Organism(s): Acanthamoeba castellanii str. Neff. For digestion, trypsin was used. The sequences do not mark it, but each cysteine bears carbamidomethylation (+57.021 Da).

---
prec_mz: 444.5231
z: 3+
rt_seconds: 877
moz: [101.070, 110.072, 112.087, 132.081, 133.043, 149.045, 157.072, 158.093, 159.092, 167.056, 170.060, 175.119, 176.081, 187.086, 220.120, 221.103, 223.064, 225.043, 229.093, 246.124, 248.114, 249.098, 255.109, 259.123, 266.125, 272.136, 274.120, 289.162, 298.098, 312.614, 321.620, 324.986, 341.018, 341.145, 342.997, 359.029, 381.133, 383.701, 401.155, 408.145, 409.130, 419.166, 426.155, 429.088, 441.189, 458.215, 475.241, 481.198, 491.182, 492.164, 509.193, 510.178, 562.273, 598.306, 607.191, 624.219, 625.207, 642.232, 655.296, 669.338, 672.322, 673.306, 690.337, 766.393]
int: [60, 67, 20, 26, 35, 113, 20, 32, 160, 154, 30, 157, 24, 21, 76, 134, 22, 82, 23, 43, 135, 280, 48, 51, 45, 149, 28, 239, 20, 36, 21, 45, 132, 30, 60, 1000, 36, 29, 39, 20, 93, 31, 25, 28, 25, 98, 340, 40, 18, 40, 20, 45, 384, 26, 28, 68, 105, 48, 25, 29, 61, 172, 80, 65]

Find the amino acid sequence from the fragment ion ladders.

Neutral precursor mass: 1330.547 Da, from m/z 444.5231 at charge 3+.

Here is the y series, read from the C-terminus and starting from water plus a proton (19.018):
y1 175.119: +156.101 = R
y2 289.162: +114.043 = N
y3 475.241: +186.079 = W
y4 562.273: +87.032 = S
y5 690.337: +128.064 = Q
Taking the last y ion from MH+ leaves 641.22 = an unread stretch

b ladder as read from the N-terminus, with a proton (1.007) as the base:
b2 266.125: +265.118 = possibly H + Q (order not shown)
b3 426.155: +160.030 = C(+57.02)
b5 642.232: +216.077 = possibly D + T, or E + S (order not shown)

Partial sequence: {265.118}C{216.077}QSWNR.

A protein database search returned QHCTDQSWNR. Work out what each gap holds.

QH weighs 265.117, for the gap of 265.118.
TD weighs 216.075, for the gap of 216.077.
Calculated mass 1330.547 Da; observed 1330.547 Da.

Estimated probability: 99%
Labelled peaks:
mz,ion
562.27,y4
475.24,y3
249.10,b2-NH3
289.16,y2
673.31,y5-NH3
159.09,Imm-W
175.12,y1
272.14,y2-NH3
248.11,b2-H2O
625.21,b5-NH3
458.22,y3-NH3
409.13,b3-NH3
690.34,y5
624.22,b5-H2O
110.07,Imm-H
672.32,y5-H2O
101.07,a1
642.23,b5
510.18,b4-NH3
266.13,b2
246.12,SW-CO internal
312.61,b5-H2O++
133.04,Imm-C(cam)
158.09,y1-NH3
274.12,SW internal
426.16,b3
321.62,b5++
509.19,b4-H2O
112.09,Imm-R-NH3
408.15,b3-H2O
298.10,HC internal